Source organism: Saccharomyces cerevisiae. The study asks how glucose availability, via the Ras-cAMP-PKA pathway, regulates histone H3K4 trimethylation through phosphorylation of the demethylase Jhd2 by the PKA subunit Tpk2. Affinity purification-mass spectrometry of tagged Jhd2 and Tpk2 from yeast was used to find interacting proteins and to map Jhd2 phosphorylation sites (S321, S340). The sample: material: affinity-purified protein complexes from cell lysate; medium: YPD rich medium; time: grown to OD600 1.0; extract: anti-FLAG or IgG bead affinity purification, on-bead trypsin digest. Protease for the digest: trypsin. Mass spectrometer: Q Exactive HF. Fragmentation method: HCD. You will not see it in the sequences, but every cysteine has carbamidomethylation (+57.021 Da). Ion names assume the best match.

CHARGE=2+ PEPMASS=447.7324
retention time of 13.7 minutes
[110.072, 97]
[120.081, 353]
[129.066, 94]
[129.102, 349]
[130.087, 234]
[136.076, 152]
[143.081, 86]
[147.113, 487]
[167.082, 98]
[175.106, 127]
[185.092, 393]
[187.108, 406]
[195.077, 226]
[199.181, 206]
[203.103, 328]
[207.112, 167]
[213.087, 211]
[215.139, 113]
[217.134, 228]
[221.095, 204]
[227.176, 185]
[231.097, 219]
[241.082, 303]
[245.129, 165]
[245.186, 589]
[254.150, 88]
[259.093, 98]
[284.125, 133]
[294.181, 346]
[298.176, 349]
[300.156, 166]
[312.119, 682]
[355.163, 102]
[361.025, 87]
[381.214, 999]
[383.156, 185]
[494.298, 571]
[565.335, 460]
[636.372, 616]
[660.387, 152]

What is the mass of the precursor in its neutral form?
Take the m/z, subtract 1.00728, multiply what remains by 2, and you get 893.450 Da.

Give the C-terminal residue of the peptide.
K = lysine.

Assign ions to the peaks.
120.08 [imm F] | 129.10 [y1-H2O] | 130.09 [y1-NH3] | 143.08 [AA internal] | 147.11 [y1] | 231.10 [a2] | 241.08 [b2-H2O] | 259.09 [b2] | 294.18 [y2] | 312.12 [b3-H2O] | 381.21 [y3] | 383.16 [b4-H2O] | 494.30 [y4] | 565.34 [y5] | 636.37 [y6]

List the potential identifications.
* EEAAISFK (99%)

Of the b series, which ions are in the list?
b2.

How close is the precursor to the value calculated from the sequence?
The calculated m/z is 447.7320, so the error is +0.9 ppm.

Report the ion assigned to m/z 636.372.
Ion: y6. m/z: 636.372. Corresponds to the last 6 residues (AAISFK), charge 1+.